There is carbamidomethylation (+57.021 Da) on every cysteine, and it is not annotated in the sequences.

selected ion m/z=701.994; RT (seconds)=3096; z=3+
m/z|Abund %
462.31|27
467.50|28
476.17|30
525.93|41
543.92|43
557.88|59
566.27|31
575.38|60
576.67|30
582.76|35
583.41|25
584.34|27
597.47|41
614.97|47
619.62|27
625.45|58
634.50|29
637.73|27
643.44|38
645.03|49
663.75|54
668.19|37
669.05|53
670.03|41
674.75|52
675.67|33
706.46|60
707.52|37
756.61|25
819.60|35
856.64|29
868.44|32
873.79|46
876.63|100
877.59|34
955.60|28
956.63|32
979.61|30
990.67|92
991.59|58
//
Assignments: 876.63 -> y8+, 990.67 -> y9+, 706.46 -> y6+, 575.38 -> y5+, 557.88 -> b9++, 991.59 -> y9+ 13C, 625.45 -> b5+ or y16+++, 614.97 -> b10++, 873.79 -> y15++, 643.44 -> b11++, 819.60 -> y7+, 877.59 -> y8+ 13C, 868.44 -> b7+, 979.61 -> b17++, 856.64 -> b15-H2O++, 634.50 -> b11-H2O++, 462.31 -> y4+, 756.61 -> b13-H2O++
Peptide matches:
1. DDKHEQDM(ox)VNGIMLSVEK, probability 0.99
Modifications: oxidation on M8; Molecular formula: C86H142N24O33S2; Monoisotopic mass: 2102.9613 Da; Share of listed intensity explained: 52%; Backbone bonds with an ion: 9 of 17; From protein: Apolipoprotein B-100 (APOB, P04114); Taxon: Homo sapiens; Observed mass: 2102.960 Da; Residues whose order the peaks leave open: D1-K3, H4-D7, M8-V9, S15-E17

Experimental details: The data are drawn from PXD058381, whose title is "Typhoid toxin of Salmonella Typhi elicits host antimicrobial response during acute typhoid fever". Species of origin: Homo sapiens. Sample details: material: blood plasma, immunodepleted of 14 abundant proteins. The protease here was trypsin. Mass spectrometer: LTQ Orbitrap Elite. Fragmentation method: CID. Fragment tolerance: 0.5 m/z.